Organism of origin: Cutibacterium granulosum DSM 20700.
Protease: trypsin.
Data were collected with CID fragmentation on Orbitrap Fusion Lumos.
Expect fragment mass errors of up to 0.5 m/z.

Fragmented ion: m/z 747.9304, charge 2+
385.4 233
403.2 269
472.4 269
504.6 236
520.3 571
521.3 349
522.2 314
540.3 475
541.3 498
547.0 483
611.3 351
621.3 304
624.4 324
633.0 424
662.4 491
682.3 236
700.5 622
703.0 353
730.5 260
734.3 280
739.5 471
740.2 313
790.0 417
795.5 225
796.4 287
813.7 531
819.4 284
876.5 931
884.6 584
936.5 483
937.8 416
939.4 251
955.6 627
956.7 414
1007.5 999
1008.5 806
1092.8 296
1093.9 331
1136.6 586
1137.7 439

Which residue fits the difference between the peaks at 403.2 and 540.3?
Subtraction gives 137.1, which matches the residue mass of histidine (H) (137.1).

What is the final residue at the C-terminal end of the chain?
The residue is lysine (K).

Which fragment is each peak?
[(876.5, "b9-H2O"), (955.6, "y9"), (700.5, "y6"), (1136.6, "b11"), (884.6, "y8"), (813.7, "y7"), (547.0, "y10++"), (540.3, "b5"), (1137.7, "b11 iso1"), (956.7, "y9 iso1"), (611.3, "b6"), (1092.8, "y10"), (472.4, "y4"), (403.2, "b4"), (682.3, "b7"), (795.5, "b8")]

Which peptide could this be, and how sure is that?
SDSLHAAIVEIIVK
Estimated probability: 99%